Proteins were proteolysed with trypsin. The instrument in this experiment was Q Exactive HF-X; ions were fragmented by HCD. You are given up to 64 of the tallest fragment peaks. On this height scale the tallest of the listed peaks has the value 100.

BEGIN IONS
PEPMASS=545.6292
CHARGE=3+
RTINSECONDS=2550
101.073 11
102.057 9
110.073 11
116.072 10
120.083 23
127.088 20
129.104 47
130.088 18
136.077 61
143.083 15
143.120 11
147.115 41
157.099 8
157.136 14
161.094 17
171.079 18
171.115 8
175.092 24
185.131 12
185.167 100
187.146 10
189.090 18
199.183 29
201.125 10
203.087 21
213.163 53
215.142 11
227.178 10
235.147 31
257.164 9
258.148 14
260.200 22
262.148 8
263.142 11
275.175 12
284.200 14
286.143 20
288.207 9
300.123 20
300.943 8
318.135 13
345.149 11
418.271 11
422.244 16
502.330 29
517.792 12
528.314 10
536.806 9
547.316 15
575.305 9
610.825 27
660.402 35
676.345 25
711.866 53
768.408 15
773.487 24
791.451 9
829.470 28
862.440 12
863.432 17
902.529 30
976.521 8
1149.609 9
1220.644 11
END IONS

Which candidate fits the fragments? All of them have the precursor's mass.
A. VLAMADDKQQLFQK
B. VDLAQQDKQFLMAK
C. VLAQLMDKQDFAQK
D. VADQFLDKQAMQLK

Best fit: A

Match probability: 99%
Peak assignments: 147.115: y(1), 275.175: y(2), 422.244: y(3), 791.451: y(6), 517.792: y(8)²⁺, 1149.609: y(9), 575.305: y(9)²⁺, 1220.644: y(10), 610.825: y(10)²⁺, 676.345: y(11)²⁺, 711.866: y(12)²⁺, 768.408: y(13)²⁺, 213.163: b(2), 284.200: b(3), 129.104: y(1)-H2O, 130.088: y(1)-NH3, 257.164: y(2)-H2O, 258.148: y(2)-NH3, 902.529: y(7)-NH3, 185.167: a(2), 101.073: Imm-Q, 120.083: Imm-F